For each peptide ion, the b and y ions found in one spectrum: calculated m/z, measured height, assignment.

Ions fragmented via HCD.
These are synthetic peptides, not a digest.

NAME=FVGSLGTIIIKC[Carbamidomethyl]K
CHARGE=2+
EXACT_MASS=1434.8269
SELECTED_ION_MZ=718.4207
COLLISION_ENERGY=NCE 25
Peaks
595.352		100 = y11++
1189.697		76 = y11
932.560		76 = y8
435.238		31 = y3
307.143		30 = y2
247.144		28 = b2
147.113		24 = y1
661.407		23 = y5
1045.644		22 = y9
548.323		11 = y4
304.166		11 = b3
644.886		11 = y12++
391.198		10 = b4
774.491		9 = y6
875.538		8 = y7

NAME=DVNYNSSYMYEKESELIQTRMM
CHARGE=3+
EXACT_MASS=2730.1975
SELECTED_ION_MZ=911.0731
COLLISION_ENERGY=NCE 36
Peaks
215.103		100 = b2
329.146		98 = b3
666.306		95 = y5
779.390		60 = y6
538.248		56 = y4
1108.549		54 = y9
892.474		48 = y7
1237.592		35 = y10
1120.505		26 = y18++
1021.517		22 = y8
437.200		20 = y3
1365.687		18 = y11
683.347		17 = y11++
150.058		16 = y1
894.920		14 = y14++
492.209		12 = b4
1063.484		10 = y17++
976.452		10 = y15++
747.868		7 = y12++
281.099		6 = y2

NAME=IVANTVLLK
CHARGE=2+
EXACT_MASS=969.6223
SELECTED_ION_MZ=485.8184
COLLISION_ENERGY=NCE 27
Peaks
758.477		100 = y7
213.160		53 = b2
857.545		18 = y8
687.440		10 = y6
373.281		6 = y3
284.197		4 = b3
499.287		4 = b5
147.113		4 = y1
429.276		3 = y8++
260.197		3 = y2
573.397		3 = y5
472.349		2 = y4
598.356		1 = b6
379.742		1 = y7++
398.240		1 = b4
711.440		1 = b7
344.224		1 = y6++
824.524		1 = b8

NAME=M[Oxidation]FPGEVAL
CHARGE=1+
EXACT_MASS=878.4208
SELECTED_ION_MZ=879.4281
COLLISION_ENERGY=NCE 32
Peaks
585.324		100 = y6
677.296		27 = b6
578.228		18 = b5
748.333		15 = b7
295.111		9 = b2
392.164		4 = b3
449.185		3 = b4
732.393		2 = y7

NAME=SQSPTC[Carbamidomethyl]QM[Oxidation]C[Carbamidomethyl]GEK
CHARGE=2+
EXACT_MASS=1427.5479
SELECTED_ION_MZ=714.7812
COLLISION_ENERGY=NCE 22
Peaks
607.236		100 = y10++
563.720		85 = y9++
1126.433		56 = y9
1213.465		52 = y10
216.098		46 = b2
303.130		28 = b3
640.243		6 = y5
928.332		5 = y7
768.302		5 = y6
1029.380		4 = y8
147.113		4 = y1
493.208		4 = y4
1282.450		3 = b11
671.265		2 = y11++
333.177		2 = y3
501.230		2 = b5
936.355		2 = b8
789.320		2 = b7
1096.386		2 = b9
661.261		1 = b6

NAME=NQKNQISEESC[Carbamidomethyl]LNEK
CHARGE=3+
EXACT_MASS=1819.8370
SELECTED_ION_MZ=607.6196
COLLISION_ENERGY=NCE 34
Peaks
1095.462		100 = y9
750.345		91 = y6
613.305		86 = b5
390.198		65 = y3
879.388		59 = y7
243.109		56 = b2
503.282		48 = y4
1008.430		42 = y8
663.313		38 = y5
147.113		37 = y1
371.204		23 = b3
485.247		21 = b4
307.156		20 = b5++
726.389		15 = b6
276.155		13 = y2
789.875		13 = y13++
1336.605		4 = y11
375.676		4 = y6++

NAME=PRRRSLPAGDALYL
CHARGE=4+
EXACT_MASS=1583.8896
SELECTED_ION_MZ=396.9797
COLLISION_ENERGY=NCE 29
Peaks
589.331		100 = b11++
553.812		99 = b10++
369.544		61 = b10+++
132.102		48 = y1
645.873		34 = b12++
393.223		24 = b11+++
295.165		17 = y2
496.299		6 = b9++
254.161		2 = b2
383.743		1 = b6++
467.788		1 = b8++
430.918		1 = b12+++
312.195		1 = b8+++
331.202		1 = b9+++
288.516		1 = b7+++
410.262		1 = b3
283.685		1 = b4++

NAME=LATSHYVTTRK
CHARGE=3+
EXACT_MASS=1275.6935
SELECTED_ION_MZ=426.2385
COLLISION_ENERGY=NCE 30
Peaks
582.312		100 = y10++
546.793		72 = y9++
452.754		54 = y7++
767.441		47 = y6
604.378		34 = y5
496.270		27 = y8++
505.309		27 = y4
185.128		21 = b2
147.113		17 = y1
904.500		7 = y7
404.262		3 = y3
253.158		3 = y4++

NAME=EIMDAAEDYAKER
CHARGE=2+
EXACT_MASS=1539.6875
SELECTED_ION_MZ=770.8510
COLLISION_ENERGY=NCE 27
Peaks
649.788		100 = y11++
981.464		66 = y8
1167.528		52 = y10
910.427		51 = y7
1298.568		42 = y11
1052.501		41 = y9
243.134		41 = b2
781.384		31 = y6
666.357		27 = y5
584.267		22 = y10++
526.754		21 = y9++
706.330		15 = y12++
489.201		12 = b4
432.257		10 = y3
503.294		10 = y4
560.238		10 = b5
304.162		9 = y2
175.119		9 = y1
631.276		6 = b6
875.345		5 = b8
491.235		5 = y8++
374.174		4 = b3
760.318		2 = b7
1366.583		1 = b12
455.717		1 = y7++

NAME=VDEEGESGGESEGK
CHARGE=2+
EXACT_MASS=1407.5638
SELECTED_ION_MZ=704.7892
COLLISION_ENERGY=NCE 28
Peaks
750.326		100 = y8
936.391		97 = y10
215.103		52 = b2
663.294		44 = y7
344.145		39 = b3
1065.433		39 = y11
204.134		22 = y2
473.188		21 = b4
1194.476		20 = y12
420.209		19 = y4
606.273		17 = y6
597.741		16 = y12++
659.252		15 = b6
879.369		14 = y9
1309.503		13 = y13
655.255		10 = y13++
746.284		6 = b7
333.177		5 = y3

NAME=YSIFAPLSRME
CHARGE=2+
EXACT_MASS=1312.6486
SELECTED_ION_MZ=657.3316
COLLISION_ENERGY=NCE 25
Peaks
732.371		100 = y6
950.476		37 = y8
803.408		36 = y7
251.103		11 = b2
364.187		8 = b3
1063.560		6 = y9
366.689		6 = y6++
582.292		5 = b5
511.255		5 = b4
532.284		4 = y9++
522.234		3 = y4
1150.593		3 = y10
402.208		3 = y7++
635.318		2 = y5
435.202		1 = y3
518.285		1 = b9++
148.060		1 = y1
1035.562		1 = b9
475.742		1 = y8++
279.101		1 = y2
679.345		1 = b6
583.805		1 = b10++
1166.603		1 = b10
575.800		1 = y10++
792.429		1 = b7
318.163		1 = y5++

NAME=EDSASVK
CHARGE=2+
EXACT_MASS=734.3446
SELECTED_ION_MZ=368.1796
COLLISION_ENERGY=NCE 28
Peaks
147.113		100 = y1
333.213		84 = y3
491.282		83 = y5
404.250		34 = y4
246.181		24 = y2
606.309		17 = y6
245.077		10 = b2
246.145		3 = y5++

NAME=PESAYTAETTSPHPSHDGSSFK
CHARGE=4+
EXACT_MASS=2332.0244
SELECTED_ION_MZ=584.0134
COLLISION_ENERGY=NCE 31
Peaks
742.842		100 = y14++
961.437		76 = y9
692.318		68 = y13++
807.363		64 = y15++
598.278		63 = y11++
548.235		42 = b5
641.794		37 = y12++
227.103		35 = b2
549.752		34 = y10++
385.172		34 = b4
649.283		30 = b6
842.882		30 = y16++
481.222		27 = y9++
525.267		24 = y5
314.135		23 = b3
147.113		18 = y1
640.294		15 = y6
849.362		14 = b8
294.181		11 = y2
650.294		11 = y18+++
777.353		10 = y7
399.188		9 = y11+++
1195.549		8 = y11
864.385		8 = y8
893.406		5 = y17++
495.564		5 = y14+++
565.253		5 = b16+++
389.180		5 = y7++
1098.496		5 = y10
366.837		5 = y10+++
381.213		4 = y3
461.881		4 = y13+++
428.199		3 = y12+++

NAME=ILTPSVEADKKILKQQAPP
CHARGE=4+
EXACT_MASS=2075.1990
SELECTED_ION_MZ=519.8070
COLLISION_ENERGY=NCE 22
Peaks
617.351		100 = y17+++
583.668		28 = y16+++
227.175		21 = b2
116.071		17 = y1
655.046		17 = y18+++
213.123		15 = y2
874.999		4 = y16++
328.223		4 = b3
826.473		3 = y15++
575.869		2 = y10++